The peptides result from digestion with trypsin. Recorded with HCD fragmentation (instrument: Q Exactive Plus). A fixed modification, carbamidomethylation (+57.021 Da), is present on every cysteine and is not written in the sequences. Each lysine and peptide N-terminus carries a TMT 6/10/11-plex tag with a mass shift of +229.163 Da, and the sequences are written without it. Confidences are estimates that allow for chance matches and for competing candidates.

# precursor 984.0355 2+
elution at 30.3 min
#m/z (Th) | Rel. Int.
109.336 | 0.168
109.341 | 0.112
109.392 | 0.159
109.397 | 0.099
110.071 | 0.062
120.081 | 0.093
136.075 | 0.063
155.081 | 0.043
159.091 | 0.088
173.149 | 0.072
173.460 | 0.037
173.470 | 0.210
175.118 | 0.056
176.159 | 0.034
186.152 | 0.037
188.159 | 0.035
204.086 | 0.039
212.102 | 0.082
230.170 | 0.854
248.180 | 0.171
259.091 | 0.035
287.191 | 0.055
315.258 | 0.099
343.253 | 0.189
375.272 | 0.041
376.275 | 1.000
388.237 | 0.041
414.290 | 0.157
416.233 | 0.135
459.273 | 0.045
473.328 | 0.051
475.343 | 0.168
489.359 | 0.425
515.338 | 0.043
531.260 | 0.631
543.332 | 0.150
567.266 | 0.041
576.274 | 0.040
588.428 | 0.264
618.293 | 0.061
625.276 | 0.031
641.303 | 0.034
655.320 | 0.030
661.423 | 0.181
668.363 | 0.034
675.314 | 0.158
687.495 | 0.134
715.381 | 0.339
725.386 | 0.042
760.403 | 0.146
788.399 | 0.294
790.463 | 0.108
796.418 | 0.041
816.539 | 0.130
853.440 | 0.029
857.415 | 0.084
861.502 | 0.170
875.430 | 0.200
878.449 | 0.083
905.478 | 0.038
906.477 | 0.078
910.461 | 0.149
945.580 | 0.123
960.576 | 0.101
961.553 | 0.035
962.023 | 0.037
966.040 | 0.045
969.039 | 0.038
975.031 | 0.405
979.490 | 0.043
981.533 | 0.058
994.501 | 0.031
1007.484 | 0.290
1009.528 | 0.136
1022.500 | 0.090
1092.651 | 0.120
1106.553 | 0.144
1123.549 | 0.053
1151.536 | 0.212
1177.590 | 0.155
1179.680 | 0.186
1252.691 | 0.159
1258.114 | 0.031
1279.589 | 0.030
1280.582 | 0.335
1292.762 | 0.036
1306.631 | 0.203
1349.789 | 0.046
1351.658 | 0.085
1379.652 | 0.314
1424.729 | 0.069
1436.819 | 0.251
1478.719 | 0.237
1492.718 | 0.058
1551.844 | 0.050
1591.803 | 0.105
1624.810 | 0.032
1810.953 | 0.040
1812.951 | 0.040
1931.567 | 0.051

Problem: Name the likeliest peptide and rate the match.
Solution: {"GEDSGLSFEEVVLK": "99%"}

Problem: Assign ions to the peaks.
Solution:
mz,ion
376.275,y1
489.359,y2
588.428,y3
687.495,y4
816.539,y5
945.580,y6
1092.651,y7
1179.680,y8
1292.762,y9
1349.789,y10
1436.819,y11
1551.844,y12
287.191,b1
416.233,b2
531.260,b3
618.293,b4
675.314,b5
788.399,b6
875.430,b7
1022.500,b8
1151.536,b9
1280.582,b10
1379.652,b11
1478.719,b12
1591.803,b13
857.415,b7-H2O
388.237,a2
760.403,a6
994.501,a8
1123.549,a9
1351.658,a11
975.031,precursor-H2O^2+
259.091,int EE
120.081,imm(F)
230.170,tag ion

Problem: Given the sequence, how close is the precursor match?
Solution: The calculated m/z comes out at 984.0405, for an error of -5.1 ppm.

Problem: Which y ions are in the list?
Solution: y1, y2, y3, y4, y5, y6, y7, y8, y9, y10, y11 and y12.

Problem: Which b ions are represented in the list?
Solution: b1, b2, b3, b4, b5, b6, b7, b8, b9, b10, b11, b12 and b13.

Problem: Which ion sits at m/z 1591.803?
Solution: m/z 1591.803 = b13; the first 13 residues (GEDSGLSFEEVVL), charge 1+.